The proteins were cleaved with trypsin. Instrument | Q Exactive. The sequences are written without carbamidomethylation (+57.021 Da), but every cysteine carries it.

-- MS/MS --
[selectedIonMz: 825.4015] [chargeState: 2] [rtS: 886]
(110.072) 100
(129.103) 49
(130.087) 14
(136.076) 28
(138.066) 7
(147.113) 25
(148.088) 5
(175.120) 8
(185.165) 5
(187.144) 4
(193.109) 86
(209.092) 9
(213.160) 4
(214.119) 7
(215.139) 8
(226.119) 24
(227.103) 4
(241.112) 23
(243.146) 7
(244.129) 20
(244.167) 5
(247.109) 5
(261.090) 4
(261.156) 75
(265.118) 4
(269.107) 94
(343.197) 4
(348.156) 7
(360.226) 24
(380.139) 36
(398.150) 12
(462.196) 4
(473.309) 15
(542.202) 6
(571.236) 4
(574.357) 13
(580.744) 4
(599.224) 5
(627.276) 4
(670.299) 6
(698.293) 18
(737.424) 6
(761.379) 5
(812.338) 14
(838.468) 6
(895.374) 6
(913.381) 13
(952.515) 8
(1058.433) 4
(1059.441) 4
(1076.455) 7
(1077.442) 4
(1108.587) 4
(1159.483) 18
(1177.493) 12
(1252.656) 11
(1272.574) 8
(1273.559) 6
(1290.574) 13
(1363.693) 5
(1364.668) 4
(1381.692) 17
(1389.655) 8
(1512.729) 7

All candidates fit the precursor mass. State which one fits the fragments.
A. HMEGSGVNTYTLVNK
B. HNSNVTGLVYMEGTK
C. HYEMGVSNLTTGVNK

HMEGSGVNTYTLVNK (A). Number of matched b and y ions: 23 for A, 2 for B and 6 for C.

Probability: 0.99
Fragment assignments: 110.072 immonium H, 129.103 y1-H2O, 130.087 y1-NH3, 136.076 immonium Y, 147.113 y1, 185.165 int LV-CO, 187.144 int TL-CO, 213.160 int LV, 214.119 int VN, 215.139 int TL, 241.112 a2, 243.146 y2-H2O, 244.129 y2-NH3, 247.109 int TY-H2O, 261.090 int ME, 261.156 y2, 265.118 int TY, 269.107 b2, 343.197 y3-NH3, 360.226 y3, 380.139 b3-H2O, 398.150 b3, 473.309 y4, 542.202 b5, 574.357 y5, 580.744 b11-NH3^2, 599.224 b6, 670.299 a7, 698.293 b7, 737.424 y6, 812.338 b8, 838.468 y7, 895.374 b9-H2O, 913.381 b9, 952.515 y8, 1058.433 b10-H2O, 1059.441 b10-H2O iso1, 1076.455 b10, 1108.587 y10, 1159.483 b11-H2O, 1177.493 b11, 1252.656 y12, 1272.574 b12-H2O, 1273.559 b12-NH3, 1290.574 b12, 1363.693 y13-H2O, 1364.668 y13-NH3, 1381.692 y13, 1389.655 b13, 1512.729 y14